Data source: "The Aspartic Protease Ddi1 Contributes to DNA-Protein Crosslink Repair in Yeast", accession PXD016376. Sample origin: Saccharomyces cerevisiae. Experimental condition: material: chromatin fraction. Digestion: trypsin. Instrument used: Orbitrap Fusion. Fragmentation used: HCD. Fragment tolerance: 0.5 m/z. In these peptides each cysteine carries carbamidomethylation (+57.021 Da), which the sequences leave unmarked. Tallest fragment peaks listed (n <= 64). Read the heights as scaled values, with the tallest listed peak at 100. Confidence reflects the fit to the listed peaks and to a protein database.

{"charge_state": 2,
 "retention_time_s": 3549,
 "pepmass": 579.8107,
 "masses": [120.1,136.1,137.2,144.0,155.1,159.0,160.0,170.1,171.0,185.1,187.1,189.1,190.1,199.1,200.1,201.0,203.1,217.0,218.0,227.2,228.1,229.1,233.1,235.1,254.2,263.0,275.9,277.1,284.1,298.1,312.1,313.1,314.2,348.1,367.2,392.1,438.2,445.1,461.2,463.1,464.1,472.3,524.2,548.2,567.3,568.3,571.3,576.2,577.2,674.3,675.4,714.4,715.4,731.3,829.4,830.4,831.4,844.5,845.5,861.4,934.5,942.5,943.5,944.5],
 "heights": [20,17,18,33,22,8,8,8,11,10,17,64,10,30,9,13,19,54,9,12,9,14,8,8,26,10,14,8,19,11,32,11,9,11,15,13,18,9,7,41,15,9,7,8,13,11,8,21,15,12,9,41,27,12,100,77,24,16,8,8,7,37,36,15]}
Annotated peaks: y1 at 155.1, y2 at 254.2, y3 at 367.2, y4 at 438.2, y5 at 567.3, y5^2+ at 284.1, y6 at 714.4, y7 at 829.4, y8 at 942.5, b2 at 217.0, b4 at 445.1, y1-H2O at 137.2, b2-H2O at 199.1, b3-H2O at 312.1, a2 at 189.1, F immonium at 120.1
Call: DTIDFEAIVK[+8.0142] (0.99)
Modifications: a heavy SILAC label on K10
Chemical formula: C46[13C]6H83N9[15N]2O18
Monoisotopic mass: 1157.6060 Da
Share of listed intensity explained: 43%
Bond coverage: 8 of 9
Taxon: Saccharomyces cerevisiae
Residues the ladder does not order: D1-T2